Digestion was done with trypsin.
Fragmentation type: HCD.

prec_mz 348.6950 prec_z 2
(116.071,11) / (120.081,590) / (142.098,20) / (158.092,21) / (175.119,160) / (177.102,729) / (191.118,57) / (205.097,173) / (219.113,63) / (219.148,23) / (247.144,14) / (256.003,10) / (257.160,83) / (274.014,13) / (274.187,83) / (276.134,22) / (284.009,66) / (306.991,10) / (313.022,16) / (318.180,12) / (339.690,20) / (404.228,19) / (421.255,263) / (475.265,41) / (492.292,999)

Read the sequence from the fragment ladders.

Precursor m/z 348.6950 at 2+ works out to 695.375 Da neutral mass.

In the y series, reading runs from the C-terminus and begins at water plus a proton (19.018):
y1 175.119: +156.101 = R
y2 274.187: +99.068 = V
y3 421.255: +147.068 = F
y4 492.292: +71.037 = A
From the last y ion to the whole peptide (MH+): 204.09 = a gap that may be F + G (this step gives no order)

The b series is read from the N-terminus and starts from a proton (1.007):
b2 205.097: +204.090 = a gap that may be F + G (this step gives no order)
b3 276.134: +71.037 = A
From the end of the b ladder to the whole peptide (MH+, less water): 402.24 = a gap of unknown composition

What the steps support is [204.090]AFVR; they leave the rest open.

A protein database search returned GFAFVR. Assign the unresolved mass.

The gap of 204.090 is GF, calculated 204.090.
Peptide mass: 695.375 Da (calculated).

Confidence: highly likely
Peak assignments:
- F immonium, 120.081
- y1-NH3, 158.092
- y1, 175.119
- a2, 177.102
- FA-CO internal, 191.118
- b2, 205.097
- FA internal, 219.113
- FV-CO internal, 219.148
- FV internal, 247.144
- y2-NH3, 257.160
- y2, 274.187
- b3, 276.134
- AFV internal, 318.180
- precursor-H2O++, 339.690
- y3-NH3, 404.228
- y3, 421.255
- y4-NH3, 475.265
- y4, 492.292